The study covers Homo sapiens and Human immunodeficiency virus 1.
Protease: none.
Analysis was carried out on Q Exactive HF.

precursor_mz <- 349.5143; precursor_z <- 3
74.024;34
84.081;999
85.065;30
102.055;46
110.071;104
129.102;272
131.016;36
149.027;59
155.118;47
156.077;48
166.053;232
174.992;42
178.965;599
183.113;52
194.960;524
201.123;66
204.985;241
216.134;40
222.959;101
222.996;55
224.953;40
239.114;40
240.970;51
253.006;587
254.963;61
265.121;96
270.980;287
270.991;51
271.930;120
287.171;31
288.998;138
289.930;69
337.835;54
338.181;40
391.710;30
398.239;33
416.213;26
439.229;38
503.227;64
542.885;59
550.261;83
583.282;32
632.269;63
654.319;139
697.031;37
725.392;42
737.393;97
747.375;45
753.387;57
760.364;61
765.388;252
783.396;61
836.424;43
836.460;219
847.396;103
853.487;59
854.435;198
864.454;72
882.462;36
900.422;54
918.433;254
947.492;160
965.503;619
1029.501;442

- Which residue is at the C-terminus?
  Methionine (M).

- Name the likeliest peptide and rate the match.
  1. KASKETHVM[+15.9949] - 0.99

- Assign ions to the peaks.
  84.081 [imm. K-NH3] | 102.055 [imm. E] | 110.071 [imm. H] | 166.053 [y1] | 183.113 [b2-NH3] | 201.123 [y2-CH4SO] | 265.121 [y2] | 287.171 [b3] | 338.181 [y3-CH4SO] | 391.710 [b7++] | 398.239 [b4-NH3] | 439.229 [y4-CH4SO] | 503.227 [y4] | 632.269 [y5] | 760.364 [y6] | 765.388 [b7-NH3] | 783.396 [y7-CH4SO] | 847.396 [y7] | 854.435 [y8-CH4SO] | 864.454 [b8-NH3] | 900.422 [y8-H2O] | 918.433 [y8]

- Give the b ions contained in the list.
  b3 and b7.